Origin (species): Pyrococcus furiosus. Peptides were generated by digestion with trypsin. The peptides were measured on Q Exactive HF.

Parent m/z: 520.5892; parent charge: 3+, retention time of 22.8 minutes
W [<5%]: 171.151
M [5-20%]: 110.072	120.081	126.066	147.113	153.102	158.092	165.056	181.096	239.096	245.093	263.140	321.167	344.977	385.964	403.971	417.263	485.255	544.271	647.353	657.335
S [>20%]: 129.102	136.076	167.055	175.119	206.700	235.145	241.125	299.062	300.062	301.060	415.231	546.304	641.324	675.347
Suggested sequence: RFLEEPM(+15.99)PEGPNK, probability 99%
Mods: oxidation on M7 | Calculated monoisotopic mass: 1558.7450 Da | Mass error: +0.5 ppm | Intensity explained: 37% | Bonds covered: 7 of 12 | From protein: Tungsten-containing aldehyde ferredoxin oxidoreductase (aor, Q51739) | Organism: Pyrococcus furiosus | Measured neutral mass: 1558.746 Da | Order not fixed by the main ion series: R1-L3, P6-M7, G10-N12
Ions assigned: 120.081 (imm. F), 129.102 (y1-H2O), 147.113 (y1), 321.167 (y6++), 415.231 (y4), 417.263 (b3), 544.271 (y5), 546.304 (b4), 641.324 (y6), 647.353 (a5), 657.335 (b5-H2O), 675.347 (b5)